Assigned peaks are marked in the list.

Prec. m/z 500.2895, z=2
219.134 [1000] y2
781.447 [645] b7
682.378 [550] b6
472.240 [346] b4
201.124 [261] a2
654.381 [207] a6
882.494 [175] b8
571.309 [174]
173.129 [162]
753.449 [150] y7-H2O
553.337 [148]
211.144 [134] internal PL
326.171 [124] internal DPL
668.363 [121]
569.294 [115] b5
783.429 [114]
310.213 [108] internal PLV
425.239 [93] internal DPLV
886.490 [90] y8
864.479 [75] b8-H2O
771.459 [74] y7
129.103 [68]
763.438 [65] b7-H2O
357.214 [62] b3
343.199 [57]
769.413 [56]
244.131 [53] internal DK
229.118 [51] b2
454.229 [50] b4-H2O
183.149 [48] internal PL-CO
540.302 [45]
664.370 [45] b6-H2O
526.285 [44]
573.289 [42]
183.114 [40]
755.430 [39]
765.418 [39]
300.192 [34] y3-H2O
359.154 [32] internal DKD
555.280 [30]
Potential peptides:
#1 LDKDPLVTV	99%
PTMs: none
Theoretical neutral mass: 998.5648 Da
Precursor error: -0.4 ppm
Explained intensity: 80%
Bond coverage: 8 of 8
Protein match: NIF3-like protein 1 (LOC113504423, A0A7E5WP16)
Neutral mass: 998.564 Da

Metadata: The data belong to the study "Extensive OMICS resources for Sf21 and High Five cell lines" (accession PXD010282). Species in the dataset: Spodoptera frugiperda and Trichoplusia ni. Sample details: strain: High Five; material: cells; extract: tryptic peptides, high pH reversed-phase prefractionated; method: MaxQuant Andromeda peak list, HCD FTMS. The proteins had been digested by trypsin. Peaks come from MaxQuant's processed lists, in which most multiply charged fragments are given as 1+.